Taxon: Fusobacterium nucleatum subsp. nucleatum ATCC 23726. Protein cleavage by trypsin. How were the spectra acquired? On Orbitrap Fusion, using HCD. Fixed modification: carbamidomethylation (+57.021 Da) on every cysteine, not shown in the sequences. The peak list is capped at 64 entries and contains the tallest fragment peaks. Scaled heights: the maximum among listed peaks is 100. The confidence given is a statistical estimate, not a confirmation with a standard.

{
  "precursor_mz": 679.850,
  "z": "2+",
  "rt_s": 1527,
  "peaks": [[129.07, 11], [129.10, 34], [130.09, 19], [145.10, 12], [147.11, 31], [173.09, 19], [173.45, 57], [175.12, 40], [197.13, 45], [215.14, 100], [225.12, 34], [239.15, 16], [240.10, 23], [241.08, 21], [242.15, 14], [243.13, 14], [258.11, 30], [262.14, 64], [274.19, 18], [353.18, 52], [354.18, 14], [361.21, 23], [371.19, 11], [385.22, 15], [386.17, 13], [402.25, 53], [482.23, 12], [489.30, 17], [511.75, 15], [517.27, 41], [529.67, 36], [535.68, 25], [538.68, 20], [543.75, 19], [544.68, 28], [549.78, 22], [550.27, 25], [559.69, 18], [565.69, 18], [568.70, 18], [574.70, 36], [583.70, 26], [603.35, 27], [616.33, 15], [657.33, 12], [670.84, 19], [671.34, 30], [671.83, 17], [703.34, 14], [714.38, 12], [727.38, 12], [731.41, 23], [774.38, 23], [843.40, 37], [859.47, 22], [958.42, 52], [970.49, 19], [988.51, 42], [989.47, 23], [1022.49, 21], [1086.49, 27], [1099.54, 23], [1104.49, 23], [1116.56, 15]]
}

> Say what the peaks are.
147.11 (y1), 262.14 (y2), 361.21 (y3), 489.30 (y4), 603.35 (y5), 731.41 (y6), 859.47 (y7), 988.51 (y8), 1116.56 (y9), 243.13 (b2), 371.19 (b3), 129.10 (y1-18), 130.09 (y1-17), 714.38 (y6-17), 970.49 (y8-18), 1099.54 (y9-17), 549.78 (y9-18(2+)), 550.27 (y9-17(2+)), 225.12 (b2-18), 353.18 (b3-18), 482.23 (b4-18), 215.14 (a2), 670.84 (precursor-18(2+)), 671.34 (precursor-17(2+)), 386.17 (internal QEQ)

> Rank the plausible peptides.
1. ELQEQQNKVDK, probability 99%

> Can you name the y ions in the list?
y1, y2, y3, y4, y5, y6, y7, y8 and y9.

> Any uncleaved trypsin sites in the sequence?
Missed cleavage count: 1; located after K8.

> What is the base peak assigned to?
m/z 215.14 is labelled a2, which refers to the first 2 residues (EL), charge 1+, minus CO.

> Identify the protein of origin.
Chaperone protein ClpB (clpB, Q8RHQ8), residues 510 to 520.